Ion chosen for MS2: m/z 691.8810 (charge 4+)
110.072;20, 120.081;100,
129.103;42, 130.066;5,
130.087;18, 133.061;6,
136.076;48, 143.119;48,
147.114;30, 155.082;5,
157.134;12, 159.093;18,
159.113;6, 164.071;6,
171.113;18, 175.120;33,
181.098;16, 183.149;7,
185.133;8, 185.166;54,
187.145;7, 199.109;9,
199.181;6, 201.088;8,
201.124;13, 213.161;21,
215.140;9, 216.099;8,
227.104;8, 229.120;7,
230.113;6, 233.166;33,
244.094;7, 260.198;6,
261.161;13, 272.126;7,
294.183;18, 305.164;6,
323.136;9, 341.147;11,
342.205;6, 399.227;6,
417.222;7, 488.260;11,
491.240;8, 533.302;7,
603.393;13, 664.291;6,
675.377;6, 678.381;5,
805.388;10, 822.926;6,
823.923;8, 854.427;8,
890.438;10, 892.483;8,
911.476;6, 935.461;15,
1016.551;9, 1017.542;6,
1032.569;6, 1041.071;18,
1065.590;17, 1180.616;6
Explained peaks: 110.072 (imm. H), 120.081 (imm. F), 129.103 (y1-H2O), 130.087 (y1-NH3), 147.114 (y1), 185.166 (a2), 213.161 (b2), 230.113 (internal AAS), 260.198 (y2), 272.126 (internal EAA), 342.205 (b3), 399.227 (internal SIPT), 533.302 (y9^2), 603.393 (y5), 892.483 (y15^2), 1041.071 (y18^2), 1065.590 (y9), 1180.616 (y10)
Possible identities:
#1 LVEAASIPTVTLFNKDPNNHPFVIK [probable]
Modified residues: none
Chemical formula: C128H202N32O36
Backbone bonds with an ion: 9 of 24
Observed mass: 2763.495 Da
Order not fixed by the main ion series: L1-V2, A4-I7, P8-V10, T11-K15, P17-H20, P21-V23

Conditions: Proteins were proteolysed with trypsin. The spectra were recorded with HCD fragmentation.